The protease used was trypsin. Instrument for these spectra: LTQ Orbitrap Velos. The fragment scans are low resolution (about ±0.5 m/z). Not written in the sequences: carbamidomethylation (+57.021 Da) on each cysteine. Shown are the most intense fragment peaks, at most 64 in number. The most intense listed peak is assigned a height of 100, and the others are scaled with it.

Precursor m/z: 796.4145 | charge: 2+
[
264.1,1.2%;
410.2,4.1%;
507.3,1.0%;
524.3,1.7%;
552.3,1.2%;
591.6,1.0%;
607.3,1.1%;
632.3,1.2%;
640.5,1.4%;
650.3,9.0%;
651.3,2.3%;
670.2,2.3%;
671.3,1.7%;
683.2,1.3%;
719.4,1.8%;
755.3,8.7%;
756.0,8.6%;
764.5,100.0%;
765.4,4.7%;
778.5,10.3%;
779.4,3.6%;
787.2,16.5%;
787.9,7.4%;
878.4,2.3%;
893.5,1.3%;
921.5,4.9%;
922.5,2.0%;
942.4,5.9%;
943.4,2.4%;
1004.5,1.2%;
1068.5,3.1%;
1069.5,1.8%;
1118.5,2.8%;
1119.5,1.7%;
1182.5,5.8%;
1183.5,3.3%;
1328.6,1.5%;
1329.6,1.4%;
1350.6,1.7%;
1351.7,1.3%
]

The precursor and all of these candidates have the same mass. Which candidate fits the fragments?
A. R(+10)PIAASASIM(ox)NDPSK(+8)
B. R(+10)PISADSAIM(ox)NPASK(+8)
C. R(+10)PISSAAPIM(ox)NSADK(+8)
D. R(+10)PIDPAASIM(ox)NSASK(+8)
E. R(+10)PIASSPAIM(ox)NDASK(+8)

The answer is R(+10)PISADSAIM(ox)NPASK(+8), option B. Matched b and y fragment ions: 5 for A, 14 for B, 3 for C, 5 for D and 5 for E.

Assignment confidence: confident, 99%
Labelled peaks: {"b2": 264.1, "y4": 410.2, "b6-H2O": 632.3, "b6": 650.3, "b6 isotope": 651.3, "prec-H2O++": 787.2, "b9": 921.5, "b9 isotope": 922.5, "y9": 942.4, "y9 isotope": 943.4, "b10": 1068.5, "b10 isotope": 1069.5, "b11": 1182.5, "b11 isotope": 1183.5, "b13": 1350.6, "b13 isotope": 1351.7}